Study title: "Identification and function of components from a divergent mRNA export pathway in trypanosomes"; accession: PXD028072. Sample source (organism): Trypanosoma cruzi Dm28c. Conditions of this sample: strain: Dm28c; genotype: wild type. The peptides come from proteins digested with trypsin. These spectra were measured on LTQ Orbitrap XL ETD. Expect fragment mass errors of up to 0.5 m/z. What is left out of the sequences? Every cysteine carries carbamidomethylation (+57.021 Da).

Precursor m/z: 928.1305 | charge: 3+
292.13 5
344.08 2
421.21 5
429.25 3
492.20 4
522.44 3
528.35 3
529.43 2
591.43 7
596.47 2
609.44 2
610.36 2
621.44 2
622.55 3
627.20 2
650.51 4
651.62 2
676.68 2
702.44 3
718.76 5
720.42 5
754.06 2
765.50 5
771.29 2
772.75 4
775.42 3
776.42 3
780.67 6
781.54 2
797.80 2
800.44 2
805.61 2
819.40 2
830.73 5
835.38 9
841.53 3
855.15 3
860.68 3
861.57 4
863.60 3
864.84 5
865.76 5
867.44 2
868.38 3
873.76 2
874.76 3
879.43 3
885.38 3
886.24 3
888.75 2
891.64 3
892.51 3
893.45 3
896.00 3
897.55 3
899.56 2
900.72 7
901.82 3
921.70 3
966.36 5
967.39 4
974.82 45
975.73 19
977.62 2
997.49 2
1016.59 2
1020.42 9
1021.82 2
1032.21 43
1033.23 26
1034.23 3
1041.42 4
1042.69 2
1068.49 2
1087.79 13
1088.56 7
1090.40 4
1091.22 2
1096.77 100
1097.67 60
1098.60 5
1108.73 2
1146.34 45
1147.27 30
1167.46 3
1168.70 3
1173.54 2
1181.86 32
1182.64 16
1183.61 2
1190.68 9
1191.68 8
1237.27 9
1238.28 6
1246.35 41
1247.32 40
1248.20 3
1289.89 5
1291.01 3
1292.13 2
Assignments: 292.13 = b2; 421.21 = b3; 492.20 = b4; 522.44 = y4; 591.43 = b5; 650.51 = y5; 651.62 = y5+i; 720.42 = b6; 765.50 = y6; 835.38 = b7; 921.70 = y8; 966.36 = b8; 967.39 = b8+i; 974.82 = y18(2+); 1020.42 = y9; 1032.21 = y19(2+); 1087.79 = y20-H2O(2+); 1096.77 = y20(2+); 1146.34 = y21(2+); 1181.86 = y22(2+); 1190.68 = y11; 1191.68 = y11+i; 1237.27 = y23-H2O(2+); 1246.35 = y23(2+); 1289.89 = y12; 1291.01 = y12+i
Rank 1: YQEAVEDMPCGNVVGLVGVDKYIVK (99%)
Molecular formula: C123H196N30O39S2
Calculated monoisotopic mass: 2781.3717 Da
Matched intensity: 52%
Backbone bonds with an ion: 14 of 24
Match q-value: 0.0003
Taxon: Trypanosoma cruzi
Neutral mass: 2781.370 Da
Order taken from the database: Y1-Q2, P9-V13, G15-L16, G18-V19, Y22-K25